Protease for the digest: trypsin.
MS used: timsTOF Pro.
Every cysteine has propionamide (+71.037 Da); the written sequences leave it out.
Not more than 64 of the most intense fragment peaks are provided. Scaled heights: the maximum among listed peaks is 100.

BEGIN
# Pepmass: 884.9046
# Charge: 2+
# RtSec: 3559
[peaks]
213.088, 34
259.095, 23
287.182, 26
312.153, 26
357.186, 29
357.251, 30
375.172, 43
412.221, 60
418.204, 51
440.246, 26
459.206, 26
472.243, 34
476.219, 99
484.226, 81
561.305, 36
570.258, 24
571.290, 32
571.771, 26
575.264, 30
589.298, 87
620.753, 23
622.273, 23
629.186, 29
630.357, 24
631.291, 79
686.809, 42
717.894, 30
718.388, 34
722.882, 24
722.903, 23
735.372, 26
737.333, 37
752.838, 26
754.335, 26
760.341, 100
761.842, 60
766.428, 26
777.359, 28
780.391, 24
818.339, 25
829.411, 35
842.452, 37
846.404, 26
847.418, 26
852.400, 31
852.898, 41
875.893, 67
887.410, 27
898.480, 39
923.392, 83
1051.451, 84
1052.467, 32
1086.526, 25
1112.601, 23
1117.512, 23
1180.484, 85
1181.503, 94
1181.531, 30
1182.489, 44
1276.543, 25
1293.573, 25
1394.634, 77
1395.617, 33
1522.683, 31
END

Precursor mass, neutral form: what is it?
Neutral mass: 1767.795 Da; formula: (m/z − 1.00728) × 2.

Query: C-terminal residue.
Residue: lysine (K).

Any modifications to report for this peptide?
Yes. The peptide carries the following: oxidation on M1.

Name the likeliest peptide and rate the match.
M[+15.9949]VQTLEQYEFCYK
Assignment confidence: 0.99

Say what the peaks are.
375.17 b3 | 412.22 b4-CH4SO | 472.24 int. QTLE | 476.22 b4 | 484.23 y3 | 561.31 a5 | 571.29 b5-H2O | 589.30 b5 | 631.29 y4 | 752.84 y11-H2O^2+ | 760.34 y5 | 761.84 y11^2+ | 846.40 b7 | 852.90 precursor-CH4SO^2+ | 875.89 precursor-H2O^2+ | 923.39 y6 | 1051.45 y7 | 1180.48 y8 | 1276.54 y9-NH3 | 1293.57 y9 | 1394.63 y10 | 1395.62 b11-CH4SO | 1522.68 y11

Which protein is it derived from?
Receptor-type tyrosine-protein phosphatase alpha (PTPRA, P18433), residues 774 to 786 (shared; other genes: 1).

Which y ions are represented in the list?
y3, y4, y5, y6, y7, y8, y9, y10 and y11.

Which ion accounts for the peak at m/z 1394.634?
Identity of m/z 1394.634: y10 - the last 10 residues (TLEQYEFCYK), charge 1+.

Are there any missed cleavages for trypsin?
Zero.